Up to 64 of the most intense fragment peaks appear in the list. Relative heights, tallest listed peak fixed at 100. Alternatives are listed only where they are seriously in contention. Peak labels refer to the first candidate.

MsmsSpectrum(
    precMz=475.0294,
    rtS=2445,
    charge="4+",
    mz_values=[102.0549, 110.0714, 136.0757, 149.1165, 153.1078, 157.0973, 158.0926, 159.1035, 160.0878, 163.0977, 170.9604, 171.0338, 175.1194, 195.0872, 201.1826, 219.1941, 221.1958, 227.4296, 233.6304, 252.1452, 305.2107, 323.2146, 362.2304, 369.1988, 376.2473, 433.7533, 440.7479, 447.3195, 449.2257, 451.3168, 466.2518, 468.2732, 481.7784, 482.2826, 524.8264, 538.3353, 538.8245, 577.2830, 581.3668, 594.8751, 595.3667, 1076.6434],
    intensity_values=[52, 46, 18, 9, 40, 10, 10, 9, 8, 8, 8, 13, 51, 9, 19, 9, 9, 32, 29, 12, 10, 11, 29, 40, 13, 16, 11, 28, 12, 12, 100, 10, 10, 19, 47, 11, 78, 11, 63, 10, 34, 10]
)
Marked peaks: 175.1194 [y(1) +R], 369.1988 [y(3) +GH], 466.2518 [y(4) +P], 233.6304 [y(4) 2+], 468.2732 [b(1) +(+304.21)-Y], 581.3668 [b(2) +L], 433.7533 [b(4) 2+ +ER], 482.2826 [b(5) 2+ +P], 1076.6434 [b(6) +L], 538.8245 [b(6) 2+], 595.3667 [b(7) 2+ +L], 158.0926 [y(1)-NH3], 449.2257 [y(4)-NH3], 577.2830 [y(5)-H2O], 195.0872 [int GH], 102.0549 [immonium E], 110.0714 [immonium H], 136.0757 [immonium Y], 305.2107 [intact tag]
Peptide: (+304.21)-YLERPLLLEPGHR
ID confidence: 0.99
Modified residues: an iTRAQ 8-plex tag on the N-terminus | Molecular formula: C80[13C]7H141N24[15N]O22 | Calculated mass: 1896.0888 Da | Mass error: -0.2 ppm | Explained intensity: 63% | Cleavages seen: 9 of 12 | Observed mass: 1896.088 Da | Order taken from the database: E3-R4, L8-E9, G11-H12

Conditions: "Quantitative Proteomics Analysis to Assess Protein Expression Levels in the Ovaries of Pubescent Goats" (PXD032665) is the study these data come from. The sample comes from Capra hircus. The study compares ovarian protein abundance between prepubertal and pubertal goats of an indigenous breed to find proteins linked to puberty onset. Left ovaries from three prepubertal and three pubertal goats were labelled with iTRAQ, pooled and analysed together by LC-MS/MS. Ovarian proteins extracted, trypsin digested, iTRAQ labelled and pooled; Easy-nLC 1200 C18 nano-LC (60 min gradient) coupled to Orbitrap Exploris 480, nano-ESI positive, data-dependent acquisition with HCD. Recorded for this sample: strain: Anhui white goat; material: ovary; itraq mix: prepubertal and pubertal ovaries. The protease used was trypsin.